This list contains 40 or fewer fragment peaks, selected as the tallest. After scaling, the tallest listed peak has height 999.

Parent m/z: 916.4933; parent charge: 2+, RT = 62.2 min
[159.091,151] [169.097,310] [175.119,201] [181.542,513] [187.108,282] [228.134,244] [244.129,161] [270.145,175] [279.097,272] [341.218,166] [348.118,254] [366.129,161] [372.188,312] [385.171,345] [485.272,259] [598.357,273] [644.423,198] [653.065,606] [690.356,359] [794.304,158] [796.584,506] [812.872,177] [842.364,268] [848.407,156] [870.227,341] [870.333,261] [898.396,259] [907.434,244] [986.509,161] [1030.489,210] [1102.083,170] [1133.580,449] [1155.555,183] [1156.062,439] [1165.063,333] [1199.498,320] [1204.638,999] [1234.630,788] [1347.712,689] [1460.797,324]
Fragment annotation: {"y9": 986.509, "y10": 1133.580, "y11": 1234.630, "y12": 1347.712, "y13": 1460.797, "b4": 372.188, "b5": 485.272, "b6": 598.357}
Proposed sequence: AGGK(cm)ILTFDQLALDSPK
P(correct): 35%
Measured neutral mass: 1830.972 Da

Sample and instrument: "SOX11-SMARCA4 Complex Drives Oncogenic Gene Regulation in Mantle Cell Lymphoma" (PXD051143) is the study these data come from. The sample was obtained from Homo sapiens. The sample: strain: JVM2; material: nuclear protein extract; genotype: BioID2-SOX11 fusion; treatment: doxycycline 0.1 ug/mL and biotin 50 uM; time: 24 h; extract: streptavidin pull-down of biotinylated proteins. Peptides were produced with trypsin as the protease. Spectra from Orbitrap Fusion Lumos, fragmentation method HCD.